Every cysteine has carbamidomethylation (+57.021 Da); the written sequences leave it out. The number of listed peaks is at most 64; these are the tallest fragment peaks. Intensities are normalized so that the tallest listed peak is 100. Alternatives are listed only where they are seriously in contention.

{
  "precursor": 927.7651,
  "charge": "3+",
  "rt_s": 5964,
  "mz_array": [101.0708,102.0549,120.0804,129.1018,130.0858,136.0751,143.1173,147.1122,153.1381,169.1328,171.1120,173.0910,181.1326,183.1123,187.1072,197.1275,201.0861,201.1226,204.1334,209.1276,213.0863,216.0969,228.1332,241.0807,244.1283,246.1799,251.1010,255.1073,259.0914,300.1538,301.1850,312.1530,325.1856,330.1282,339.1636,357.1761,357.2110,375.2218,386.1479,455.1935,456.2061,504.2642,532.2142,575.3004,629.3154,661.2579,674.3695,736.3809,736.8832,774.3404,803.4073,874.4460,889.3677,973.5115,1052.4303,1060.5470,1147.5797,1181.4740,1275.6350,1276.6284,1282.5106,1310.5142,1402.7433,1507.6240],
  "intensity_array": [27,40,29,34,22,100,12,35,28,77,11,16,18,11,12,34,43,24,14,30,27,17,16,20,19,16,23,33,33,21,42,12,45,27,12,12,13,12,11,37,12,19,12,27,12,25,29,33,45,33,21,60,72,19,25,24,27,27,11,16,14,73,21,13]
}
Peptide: DRMEELDYEEPVQSSVAEVAEEVK, 99%
Mods: none
Elemental formula: C117H185N29O47S
Mass error: +1.3 ppm
Cleavages seen: 19 of 23
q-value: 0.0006
Source protein: BMA-ACIN-1, isoform a (bma-acin-1, A0A1I9G7E2)
Organism: Brugia malayi
Annotation:
101.0708,Imm-Q
102.0549,Imm-E
129.1018,y1-H2O
130.0858,y1-NH3
136.0751,Imm-Y
143.1173,VA-CO internal
147.1122,y1
169.1328,PV-CO internal
171.1120,VA internal
173.0910,AE-CO internal
187.1072,SV internal
197.1275,PV internal
201.0861,AE internal
216.0969,QS internal
228.1332,VQ internal
241.0807,EE-H2O internal
246.1799,y2
255.1073,b2-NH3
259.0914,EE internal
300.1538,VAE internal
325.1856,PVQ internal
330.1282,AEE internal
357.2110,y3-H2O
375.2218,y3
386.1479,b3-NH3
504.2642,y4
532.2142,b4
575.3004,y5
629.3154,y12-H2O^2+
661.2579,b5
674.3695,y6
736.3809,y14^2+
736.8832,y14^2+ 13C
774.3404,b6
803.4073,y7
874.4460,y8
889.3677,b7
973.5115,y9
1052.4303,b8
1060.5470,y10
1147.5797,y11
1181.4740,b9
1275.6350,y12
1276.6284,y12 13C
1282.5106,a10
1310.5142,b10

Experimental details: The sample is from Brugia malayi. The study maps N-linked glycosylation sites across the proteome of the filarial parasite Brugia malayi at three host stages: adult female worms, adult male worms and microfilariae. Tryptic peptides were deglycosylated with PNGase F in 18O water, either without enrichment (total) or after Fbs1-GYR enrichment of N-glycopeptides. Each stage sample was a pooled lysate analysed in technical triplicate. The sample: material: microfilariae; time: microfilariae; treatment: PNGase F deglycosylation in 18O water; extract: total tryptic peptides (no enrichment). Proteolysis was carried out with trypsin. The instrument was Q Exactive, and the fragmentation method was HCD.